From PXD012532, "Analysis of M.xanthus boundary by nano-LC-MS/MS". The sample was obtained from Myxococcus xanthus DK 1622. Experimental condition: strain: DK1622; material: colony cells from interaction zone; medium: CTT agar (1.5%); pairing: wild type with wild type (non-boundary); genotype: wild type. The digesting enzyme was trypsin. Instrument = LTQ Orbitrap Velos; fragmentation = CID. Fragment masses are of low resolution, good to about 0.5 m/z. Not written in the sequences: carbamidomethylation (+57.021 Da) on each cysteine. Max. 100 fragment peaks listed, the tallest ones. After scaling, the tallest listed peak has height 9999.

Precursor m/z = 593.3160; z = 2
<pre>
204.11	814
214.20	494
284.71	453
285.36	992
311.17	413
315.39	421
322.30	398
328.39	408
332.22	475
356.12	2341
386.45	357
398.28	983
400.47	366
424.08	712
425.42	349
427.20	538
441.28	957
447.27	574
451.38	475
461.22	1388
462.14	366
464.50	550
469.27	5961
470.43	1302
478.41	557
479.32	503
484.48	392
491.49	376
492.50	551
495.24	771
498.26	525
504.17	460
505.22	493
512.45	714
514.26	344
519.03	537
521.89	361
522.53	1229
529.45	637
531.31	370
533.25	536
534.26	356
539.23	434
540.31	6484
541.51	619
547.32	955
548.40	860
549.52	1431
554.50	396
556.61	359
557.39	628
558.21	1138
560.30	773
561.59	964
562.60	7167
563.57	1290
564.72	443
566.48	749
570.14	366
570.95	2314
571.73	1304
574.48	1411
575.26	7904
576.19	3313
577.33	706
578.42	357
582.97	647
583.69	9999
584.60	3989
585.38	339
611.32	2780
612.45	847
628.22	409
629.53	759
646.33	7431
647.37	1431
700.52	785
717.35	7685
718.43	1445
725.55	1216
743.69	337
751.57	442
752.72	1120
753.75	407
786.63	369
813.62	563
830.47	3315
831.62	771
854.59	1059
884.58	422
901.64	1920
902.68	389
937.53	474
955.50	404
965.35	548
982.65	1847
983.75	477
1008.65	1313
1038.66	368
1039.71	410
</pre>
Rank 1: AAAAALAANEQGK
Reliability: 0.99
Other candidates: n/a
Molecular formula: C49H84N16O18; Calculated monoisotopic mass: 1184.6149 Da; Precursor error: +2.1 ppm; Explained intensity: 46%; Protein: DSBA-like thioredoxin domain protein (MXAN_3206, Q1D7G6); Location: 439-451; Taxon: Myxococcus xanthus; Peptide ends: one end was not made by the enzyme; Stretches of unproven order: G12-K13
Fragment annotation:
  204.11 y2
  332.22 y3
  461.22 y4
  575.26 y5
  646.33 y6
  717.35 y7
  830.47 y8
  522.53 y11²⁺
  214.20 b3
  356.12 b5
  469.27 b6
  540.31 b7
  611.32 b8
  558.21 y5-NH3
  955.50 y10-NH3
  441.28 a6
  462.14 y4 13C
  470.43 b6 13C
  576.19 y5 13C
  612.45 b8 13C
  647.37 y6 13C
  718.43 y7 13C
  831.62 y8 13C